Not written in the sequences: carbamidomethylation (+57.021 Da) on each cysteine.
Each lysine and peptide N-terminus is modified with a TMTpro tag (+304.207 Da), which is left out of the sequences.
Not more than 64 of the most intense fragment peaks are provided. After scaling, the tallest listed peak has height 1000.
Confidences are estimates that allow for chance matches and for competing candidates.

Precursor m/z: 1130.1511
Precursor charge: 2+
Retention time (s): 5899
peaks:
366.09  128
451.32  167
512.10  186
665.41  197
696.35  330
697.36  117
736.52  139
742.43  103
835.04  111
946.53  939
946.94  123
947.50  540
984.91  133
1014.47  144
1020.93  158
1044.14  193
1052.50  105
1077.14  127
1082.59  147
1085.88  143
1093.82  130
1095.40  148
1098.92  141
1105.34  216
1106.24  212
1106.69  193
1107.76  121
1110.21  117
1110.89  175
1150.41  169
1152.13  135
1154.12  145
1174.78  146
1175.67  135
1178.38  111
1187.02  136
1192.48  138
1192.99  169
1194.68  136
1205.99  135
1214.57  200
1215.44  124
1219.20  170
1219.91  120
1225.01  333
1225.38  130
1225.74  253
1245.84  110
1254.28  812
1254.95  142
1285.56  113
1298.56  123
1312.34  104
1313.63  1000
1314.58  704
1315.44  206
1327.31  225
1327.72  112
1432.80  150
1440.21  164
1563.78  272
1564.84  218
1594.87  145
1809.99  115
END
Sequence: YLDMGTTQVPLATLK
Reliability: secure
Monoisotopic mass: 2258.2841 Da | Mass error: +1.6 ppm | Explained intensity: 35% | Backbone bonds with an ion: 7 of 14 | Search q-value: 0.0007 | Measured neutral mass: 2258.288 Da
Fragment matches:
y1 451.32
y3 665.41
b3 696.35
b3 isotope 697.36
y4 736.52
y6 946.53
b8 1214.57
b8 isotope 1215.44
b9 1313.63
b9 isotope 1314.58
y11 1432.80
y12 1563.78
y12 isotope 1564.84
b12 1594.87

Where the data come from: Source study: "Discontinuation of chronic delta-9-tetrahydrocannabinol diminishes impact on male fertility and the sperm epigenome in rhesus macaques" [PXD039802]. Biological source: Macaca mulatta. Sample conditions: run type: fraction series; material: seminal fluid; mixed conditions: pre-THC, moderate THC, heavy THC and post-discontinuation samples plus pooled reference. The protein sample was treated with trypsin for digestion. Which instrument? Orbitrap Fusion. Fragment masses are of low resolution, good to about 0.5 m/z.